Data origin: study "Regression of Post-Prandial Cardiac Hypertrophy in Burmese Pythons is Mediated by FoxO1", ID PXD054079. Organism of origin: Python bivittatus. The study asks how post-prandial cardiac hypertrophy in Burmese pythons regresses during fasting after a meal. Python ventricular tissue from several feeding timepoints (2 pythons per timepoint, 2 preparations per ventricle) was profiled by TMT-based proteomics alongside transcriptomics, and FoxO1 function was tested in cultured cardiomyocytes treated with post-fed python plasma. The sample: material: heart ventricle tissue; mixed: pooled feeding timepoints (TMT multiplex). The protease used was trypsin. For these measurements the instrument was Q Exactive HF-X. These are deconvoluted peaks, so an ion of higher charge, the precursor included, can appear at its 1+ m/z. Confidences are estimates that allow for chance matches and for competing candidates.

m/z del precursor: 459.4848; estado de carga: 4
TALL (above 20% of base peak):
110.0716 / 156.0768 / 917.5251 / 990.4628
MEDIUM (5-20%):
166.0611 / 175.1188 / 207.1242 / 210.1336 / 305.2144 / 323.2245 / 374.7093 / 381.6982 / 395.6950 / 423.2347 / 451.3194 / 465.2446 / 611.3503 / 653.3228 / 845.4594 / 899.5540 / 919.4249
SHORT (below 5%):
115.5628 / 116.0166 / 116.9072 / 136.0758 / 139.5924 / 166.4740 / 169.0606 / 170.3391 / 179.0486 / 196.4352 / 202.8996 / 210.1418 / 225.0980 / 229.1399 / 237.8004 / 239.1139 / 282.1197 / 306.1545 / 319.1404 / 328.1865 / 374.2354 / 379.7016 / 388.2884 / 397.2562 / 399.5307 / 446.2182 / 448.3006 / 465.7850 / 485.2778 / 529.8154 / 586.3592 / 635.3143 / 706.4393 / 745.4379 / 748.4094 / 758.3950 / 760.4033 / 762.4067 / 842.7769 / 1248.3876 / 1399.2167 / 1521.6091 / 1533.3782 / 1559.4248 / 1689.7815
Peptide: [+304.2071]-C[+57.0215]TSHEAPHC[+57.0215]K[+304.2071]
Reliability: very high, 99%
Other candidates: none close
Calculated mass: 1833.9111 Da
Explained intensity: 47%
Bonds covered: 9 of 9
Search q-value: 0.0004
Protein: Four and a half LIM domains protein 1 (FHL1, A0A9F2NR56)
Protein positions: 109-118
Taxon: Python bivittatus
Observed mass: 1833.910 Da
Order taken from the database: none
Annotation: imm(H) 110.0716, b(6) 990.4628, b(5) 919.4249, y(1) 451.3194, y(2) 611.3503, whole tag 305.2144, b(4)^2 395.6950, b(1) 465.2446, y(4)^2 423.2347, y(4) 845.4594, b(3) 653.3228, y(3)^2 374.7093, y(8)^2 635.3143, y(3) 748.4094, internal SH 225.0980, internal APH 306.1545